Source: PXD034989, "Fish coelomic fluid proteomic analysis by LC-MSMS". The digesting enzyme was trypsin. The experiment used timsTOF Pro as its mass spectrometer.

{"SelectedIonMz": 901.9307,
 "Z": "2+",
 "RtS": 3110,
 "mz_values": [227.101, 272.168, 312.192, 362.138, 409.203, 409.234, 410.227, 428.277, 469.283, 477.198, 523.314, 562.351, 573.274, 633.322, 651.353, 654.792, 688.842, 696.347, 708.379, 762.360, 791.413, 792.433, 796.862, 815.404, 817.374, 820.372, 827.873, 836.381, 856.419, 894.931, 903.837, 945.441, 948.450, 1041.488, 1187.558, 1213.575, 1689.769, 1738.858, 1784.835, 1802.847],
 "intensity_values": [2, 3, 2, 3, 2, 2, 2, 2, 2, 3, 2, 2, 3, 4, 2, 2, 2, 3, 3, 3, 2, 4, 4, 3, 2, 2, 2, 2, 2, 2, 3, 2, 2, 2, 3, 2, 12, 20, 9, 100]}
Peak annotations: 1802.85 = parent, 1689.77 = y14, 796.86 = y13++, 708.38 = y6, 762.36 = b7, 272.17 = y2, 409.23 = y3, 1213.58 = y10, 312.19 = a3, 651.35 = y5, 836.38 = y14-H2O++, 948.45 = b8, 1041.49 = y8, 409.20 = b4-H2O, 791.41 = y7-CH4SO
Hits:
#1 LPESYATWM[+15.9949]GEIHPR, near certain
Modifications: oxidation on M9; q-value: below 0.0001; Measured neutral mass: 1801.847 Da; Order taken from the database: E3-Y5, A6-T7, E11-I12, P14-R15